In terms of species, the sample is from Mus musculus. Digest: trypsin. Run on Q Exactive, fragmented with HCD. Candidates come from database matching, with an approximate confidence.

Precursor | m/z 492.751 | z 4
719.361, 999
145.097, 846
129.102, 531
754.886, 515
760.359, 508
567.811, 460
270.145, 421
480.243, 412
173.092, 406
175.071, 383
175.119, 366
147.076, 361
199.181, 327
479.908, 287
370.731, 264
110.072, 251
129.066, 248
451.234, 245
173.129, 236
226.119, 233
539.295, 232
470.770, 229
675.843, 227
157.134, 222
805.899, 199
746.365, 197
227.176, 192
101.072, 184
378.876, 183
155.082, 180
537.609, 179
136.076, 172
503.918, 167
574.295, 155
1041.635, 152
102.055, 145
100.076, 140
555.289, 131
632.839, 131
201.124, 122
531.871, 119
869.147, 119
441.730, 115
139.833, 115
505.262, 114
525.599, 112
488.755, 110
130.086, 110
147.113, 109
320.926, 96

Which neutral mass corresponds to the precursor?
With 1.00728 as the proton mass, (m/z − 1.00728) × 4 = 1966.975 Da.

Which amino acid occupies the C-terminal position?
Arginine, written R.

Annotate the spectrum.
102.055 E immonium; 110.072 H immonium; 145.097 AT-CO internal; 147.076 a2; 155.082 AT-H2O internal; 173.092 AT internal; 173.129 SL-CO internal; 175.071 b2; 175.119 y1; 201.124 SL internal; 270.145 b3-H2O; 370.731 y6^2+; 378.876 y10^3+; 470.770 y8^2+; 479.908 y13^3+; 480.243 y13^3+ M+1; 539.295 y9^2+; 567.811 y10^2+; 675.843 y12^2+; 719.361 y13^2+; 746.365 y14-NH3^2+; 754.886 y14^2+

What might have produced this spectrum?
1. SSLATASSEGHAEPVVNRR, probability 99%

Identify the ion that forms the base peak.
m/z 719.361 is labelled y13^2+, which refers to the last 13 residues (SSEGHAEPVVNRR), charge 2+.

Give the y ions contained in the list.
y1, y6, y8, y9, y10, y12, y13 and y14.